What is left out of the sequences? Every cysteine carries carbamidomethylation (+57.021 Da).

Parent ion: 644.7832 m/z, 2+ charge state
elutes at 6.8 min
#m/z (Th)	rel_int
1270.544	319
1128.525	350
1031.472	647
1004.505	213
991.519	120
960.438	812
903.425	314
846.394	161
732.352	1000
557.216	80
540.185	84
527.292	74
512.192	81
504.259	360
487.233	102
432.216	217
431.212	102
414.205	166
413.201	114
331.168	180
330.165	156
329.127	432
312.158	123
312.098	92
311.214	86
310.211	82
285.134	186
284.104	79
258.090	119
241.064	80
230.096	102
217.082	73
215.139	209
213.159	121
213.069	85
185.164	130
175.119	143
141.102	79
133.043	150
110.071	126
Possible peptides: {"CPAGGNPMPTMR": "99%"}
Modifications: only the fixed ones; Intensity explained: 56%; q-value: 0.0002; Neutral mass: 1287.552 Da
Fragment annotation:
y1: 175.12
y4: 504.26
y6: 732.35
y7: 846.39
y9: 960.44
y10: 1031.47
y11: 1128.53
b2: 258.09
b3: 329.13
b6: 557.22
y4-NH3: 487.23
b6-NH3: 540.19
a1: 133.04
a2: 230.10

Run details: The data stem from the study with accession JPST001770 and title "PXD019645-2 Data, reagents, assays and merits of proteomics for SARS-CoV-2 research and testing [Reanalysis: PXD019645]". enzyme=trypsin. Spectra from Orbitrap Fusion Lumos.